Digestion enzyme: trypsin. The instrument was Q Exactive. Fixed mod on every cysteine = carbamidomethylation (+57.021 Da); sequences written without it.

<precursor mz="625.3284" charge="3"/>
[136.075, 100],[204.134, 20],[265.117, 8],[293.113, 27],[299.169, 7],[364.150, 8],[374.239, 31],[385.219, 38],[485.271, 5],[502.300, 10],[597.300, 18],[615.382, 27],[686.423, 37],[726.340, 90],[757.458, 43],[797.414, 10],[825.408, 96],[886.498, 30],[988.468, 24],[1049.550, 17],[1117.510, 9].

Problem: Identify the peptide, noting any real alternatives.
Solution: {"RLDPDEVYEAALQGLGK": 0.99}

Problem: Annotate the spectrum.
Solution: 136.075 is imm. Y; 825.408 is b_7; 726.340 is b_6; 757.458 is y_8; 385.219 is b_3; 686.423 is y_7; 374.239 is y_4; 886.498 is y_9; 615.382 is y_6; 293.113 is YE internal; 988.468 is b_8; 204.134 is y_2; 597.300 is b_5; 1049.550 is y_10; 797.414 is a_7; 502.300 is y_5; 1117.510 is b_9; 265.117 is YE-CO internal; 364.150 is YEA internal; 299.169 is LQG internal; 485.271 is y_5-NH3

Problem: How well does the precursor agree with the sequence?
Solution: The m/z should be 625.3267 in theory, so the error is +2.8 ppm.

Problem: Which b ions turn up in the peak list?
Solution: b3, b5, b6, b7, b8 and b9.

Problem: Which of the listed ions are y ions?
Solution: y2, y4, y5, y6, y7, y8, y9 and y10.

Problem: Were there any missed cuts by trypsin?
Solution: The enzyme failed to cut after R1, giving a count of 1.